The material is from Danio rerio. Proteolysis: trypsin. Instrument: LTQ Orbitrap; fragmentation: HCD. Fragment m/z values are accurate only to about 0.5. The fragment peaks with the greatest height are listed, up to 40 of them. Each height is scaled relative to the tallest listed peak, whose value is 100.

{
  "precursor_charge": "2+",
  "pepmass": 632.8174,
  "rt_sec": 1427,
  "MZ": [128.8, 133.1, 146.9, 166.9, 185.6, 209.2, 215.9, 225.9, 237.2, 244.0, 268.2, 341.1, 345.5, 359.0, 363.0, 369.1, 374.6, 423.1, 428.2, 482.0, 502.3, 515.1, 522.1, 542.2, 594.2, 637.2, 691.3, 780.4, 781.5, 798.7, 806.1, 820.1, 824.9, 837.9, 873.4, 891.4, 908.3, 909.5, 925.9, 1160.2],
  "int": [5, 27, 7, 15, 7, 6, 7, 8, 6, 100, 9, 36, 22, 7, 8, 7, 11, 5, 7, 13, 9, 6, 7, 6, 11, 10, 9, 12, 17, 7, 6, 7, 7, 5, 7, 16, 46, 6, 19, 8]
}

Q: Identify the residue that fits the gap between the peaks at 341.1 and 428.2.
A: The difference is 87.1, which corresponds to serine (S), residue mass 87.0.

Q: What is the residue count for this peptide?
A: Residues: 12.

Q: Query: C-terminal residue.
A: That is lysine (K).

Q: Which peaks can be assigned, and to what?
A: 146.9 -> y1, 341.1 -> y3, 428.2 -> y4, 780.4 -> y8, 908.3 -> y9, 891.4 -> y9-NH3, 225.9 -> b2-H2O, 820.1 -> b8-NH3, 215.9 -> a2, 244.0 -> y2 or b2, 502.3 -> y10-H2O++ or b10-H2O++, 909.5 -> y9 M+1

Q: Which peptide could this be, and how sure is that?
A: DQIQSGAHSPPK, probability 99%